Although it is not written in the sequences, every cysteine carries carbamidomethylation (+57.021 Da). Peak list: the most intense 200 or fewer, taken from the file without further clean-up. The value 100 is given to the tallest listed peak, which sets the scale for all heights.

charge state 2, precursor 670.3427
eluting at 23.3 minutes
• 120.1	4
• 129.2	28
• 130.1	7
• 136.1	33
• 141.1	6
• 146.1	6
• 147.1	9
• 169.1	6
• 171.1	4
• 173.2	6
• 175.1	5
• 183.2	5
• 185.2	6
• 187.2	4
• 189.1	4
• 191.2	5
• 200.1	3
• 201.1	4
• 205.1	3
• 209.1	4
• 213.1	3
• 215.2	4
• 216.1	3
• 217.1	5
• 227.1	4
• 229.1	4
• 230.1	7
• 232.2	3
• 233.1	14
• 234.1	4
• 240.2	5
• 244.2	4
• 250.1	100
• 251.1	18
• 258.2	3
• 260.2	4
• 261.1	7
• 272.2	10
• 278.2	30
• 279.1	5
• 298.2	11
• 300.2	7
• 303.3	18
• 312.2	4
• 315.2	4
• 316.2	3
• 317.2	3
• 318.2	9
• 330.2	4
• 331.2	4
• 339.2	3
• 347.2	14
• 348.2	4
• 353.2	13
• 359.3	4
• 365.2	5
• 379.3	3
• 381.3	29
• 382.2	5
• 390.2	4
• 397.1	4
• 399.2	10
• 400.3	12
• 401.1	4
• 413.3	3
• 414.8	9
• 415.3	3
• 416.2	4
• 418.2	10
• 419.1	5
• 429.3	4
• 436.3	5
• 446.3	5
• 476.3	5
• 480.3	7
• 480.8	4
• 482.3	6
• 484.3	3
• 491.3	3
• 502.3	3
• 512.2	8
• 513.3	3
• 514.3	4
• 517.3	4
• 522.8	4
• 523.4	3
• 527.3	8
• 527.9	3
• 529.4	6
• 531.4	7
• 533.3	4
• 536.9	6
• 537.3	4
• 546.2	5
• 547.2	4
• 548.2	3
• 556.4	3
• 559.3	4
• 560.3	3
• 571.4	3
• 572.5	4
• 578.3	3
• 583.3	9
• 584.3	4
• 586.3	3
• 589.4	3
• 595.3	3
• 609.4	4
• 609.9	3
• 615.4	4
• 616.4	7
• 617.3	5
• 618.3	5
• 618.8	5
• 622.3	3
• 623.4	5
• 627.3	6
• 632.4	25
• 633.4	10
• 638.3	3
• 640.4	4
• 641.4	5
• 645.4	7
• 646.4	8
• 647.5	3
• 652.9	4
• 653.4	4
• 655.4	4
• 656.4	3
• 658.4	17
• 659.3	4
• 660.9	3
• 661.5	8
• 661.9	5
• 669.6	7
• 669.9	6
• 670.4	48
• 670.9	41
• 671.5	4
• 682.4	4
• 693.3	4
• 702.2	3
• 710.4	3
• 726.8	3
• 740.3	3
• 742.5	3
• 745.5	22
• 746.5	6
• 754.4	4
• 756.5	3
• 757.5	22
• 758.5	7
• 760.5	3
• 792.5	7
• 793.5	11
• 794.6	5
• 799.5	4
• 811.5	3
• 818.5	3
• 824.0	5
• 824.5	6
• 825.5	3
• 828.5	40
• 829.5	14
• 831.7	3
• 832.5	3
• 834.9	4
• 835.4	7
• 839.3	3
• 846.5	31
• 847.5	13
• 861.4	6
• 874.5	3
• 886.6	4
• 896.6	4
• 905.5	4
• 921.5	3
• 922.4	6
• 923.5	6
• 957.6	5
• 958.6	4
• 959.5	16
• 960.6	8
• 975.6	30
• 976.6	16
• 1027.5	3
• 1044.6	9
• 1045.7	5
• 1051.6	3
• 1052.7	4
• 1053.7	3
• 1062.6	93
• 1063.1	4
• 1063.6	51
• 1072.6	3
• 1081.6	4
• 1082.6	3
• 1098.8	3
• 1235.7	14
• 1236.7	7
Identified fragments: y1 +K = 147.1, y3 +GV = 303.3, y4 +D = 418.2, y5 +L = 531.4, y6 +T = 632.4, y7 +I = 745.5, y8 +T = 846.5, y9 +E = 975.6, y10 +S = 1062.6, b2 +NY = 278.2, b3 +S = 365.2, b5 +ET = 595.3, b8 +ITL = 922.4, y1-H2O = 129.2, y4-H2O = 400.3, y8-H2O++ = 414.8, y9-H2O = 957.6, y10-H2O = 1044.6, b2-NH3 = 261.1, b3-H2O = 347.2, b4-H2O = 476.3, b5-NH3 = 578.3, b8-NH3 = 905.5, a2 = 250.1, immonium Y = 136.1, y4-H2O iso1 = 401.1, y6 iso1 = 633.4, y7 iso1 = 746.5, y8 iso1 = 847.5, y9 iso1 = 976.6
First choice: NYSETITLDGVK (almost certain, 99%)
Intensity explained: 35%
Backbone bonds with an ion: 9 of 11
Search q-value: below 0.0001
Source protein: Phosphoglucomutase/phosphomannomutase alpha/beta/alpha domain I (Nmar_1447, A9A3T1)
Protein positions: 370-381
Stretches of unproven order: N1-Y2, G10-V11

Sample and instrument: This one is from Nitrosopumilus maritimus SCM1. Conditions of this sample: strain: SCM1; material: whole cells; medium: trace metal clean medium with 1 mM ammonia. The protease here was trypsin. Instrument of acquisition: Orbitrap Fusion. The fragment scans are low resolution (about ±0.5 m/z).